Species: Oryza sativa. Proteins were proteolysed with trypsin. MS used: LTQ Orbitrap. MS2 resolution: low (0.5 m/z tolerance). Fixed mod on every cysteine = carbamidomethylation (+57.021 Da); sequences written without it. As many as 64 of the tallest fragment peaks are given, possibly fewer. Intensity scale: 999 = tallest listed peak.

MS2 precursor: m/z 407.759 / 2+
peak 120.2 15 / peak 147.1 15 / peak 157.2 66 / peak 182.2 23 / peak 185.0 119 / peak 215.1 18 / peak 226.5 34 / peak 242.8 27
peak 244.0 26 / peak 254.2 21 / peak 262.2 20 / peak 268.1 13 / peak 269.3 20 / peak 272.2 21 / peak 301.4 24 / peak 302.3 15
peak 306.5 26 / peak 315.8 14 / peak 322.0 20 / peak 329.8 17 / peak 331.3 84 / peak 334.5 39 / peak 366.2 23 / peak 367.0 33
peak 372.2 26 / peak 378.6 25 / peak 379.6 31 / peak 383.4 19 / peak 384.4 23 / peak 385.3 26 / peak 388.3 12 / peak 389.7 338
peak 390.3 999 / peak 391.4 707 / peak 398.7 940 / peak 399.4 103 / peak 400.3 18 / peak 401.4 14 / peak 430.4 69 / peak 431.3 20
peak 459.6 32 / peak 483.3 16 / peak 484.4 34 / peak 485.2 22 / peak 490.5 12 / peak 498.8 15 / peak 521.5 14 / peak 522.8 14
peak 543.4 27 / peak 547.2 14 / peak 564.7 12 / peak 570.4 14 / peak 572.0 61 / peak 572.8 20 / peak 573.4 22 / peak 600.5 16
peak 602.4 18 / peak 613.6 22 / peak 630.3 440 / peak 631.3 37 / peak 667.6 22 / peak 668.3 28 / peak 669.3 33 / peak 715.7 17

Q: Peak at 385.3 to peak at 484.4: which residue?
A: Subtraction gives 99.1, which matches the residue mass of valine (V) (99.1).

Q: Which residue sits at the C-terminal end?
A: Lysine, K.

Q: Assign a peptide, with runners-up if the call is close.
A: ALSLVSPK - very high

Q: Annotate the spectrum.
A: a2 157.2; b2 185.0; b3-H2O 254.2; y3 331.3; b4 385.3; parent-H2O(2+) 398.7; b5 484.4; y6 630.3; y6 iso1 631.3; b7 668.3

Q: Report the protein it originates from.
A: Os03g0353400 protein (Os03g0353400, Q0DRU7), residues 158 to 165 (other genes whose proteins hold it: 1).

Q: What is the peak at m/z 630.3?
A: The peak at m/z 630.3 is the ion y6, which here means the last 6 residues (SLVSPK), charge 1+.